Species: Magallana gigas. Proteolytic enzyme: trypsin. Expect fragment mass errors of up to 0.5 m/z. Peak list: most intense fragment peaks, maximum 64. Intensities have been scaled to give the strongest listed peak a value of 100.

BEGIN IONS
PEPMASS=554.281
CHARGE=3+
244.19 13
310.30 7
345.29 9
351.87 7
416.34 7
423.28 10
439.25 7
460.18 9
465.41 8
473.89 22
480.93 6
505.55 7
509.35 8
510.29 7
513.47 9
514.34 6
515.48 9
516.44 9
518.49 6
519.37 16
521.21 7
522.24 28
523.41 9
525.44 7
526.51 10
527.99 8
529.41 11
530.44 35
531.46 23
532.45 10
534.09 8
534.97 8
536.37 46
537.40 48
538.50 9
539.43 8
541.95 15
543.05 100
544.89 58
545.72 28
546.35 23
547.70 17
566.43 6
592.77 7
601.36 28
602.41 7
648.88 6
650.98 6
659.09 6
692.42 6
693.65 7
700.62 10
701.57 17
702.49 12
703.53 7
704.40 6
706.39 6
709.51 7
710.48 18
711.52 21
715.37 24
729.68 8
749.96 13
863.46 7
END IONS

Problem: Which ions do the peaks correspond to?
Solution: 244.19 y2, 345.29 y3, 416.34 y4, 460.18 b4, 473.89 b8++, 530.44 y5, 546.35 a5, 566.43 b10++, 601.36 y6 or y11++, 659.09 b12++, 709.51 b13++, 710.48 y13++, 715.37 y7

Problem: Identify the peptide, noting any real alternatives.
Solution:
* IKAFNENENANATPK, near certain, 99%

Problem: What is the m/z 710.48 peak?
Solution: m/z 710.48 is labelled y13++, which refers to the last 13 residues (AFNENENANATPK), charge 2+.

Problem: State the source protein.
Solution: Chromo domain-containing protein (A0A8W8N0M4), residues 55 to 69; the same sequence is also encoded elsewhere (other genes: 3).

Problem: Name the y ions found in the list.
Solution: y2, y3, y4, y5, y7 and y13.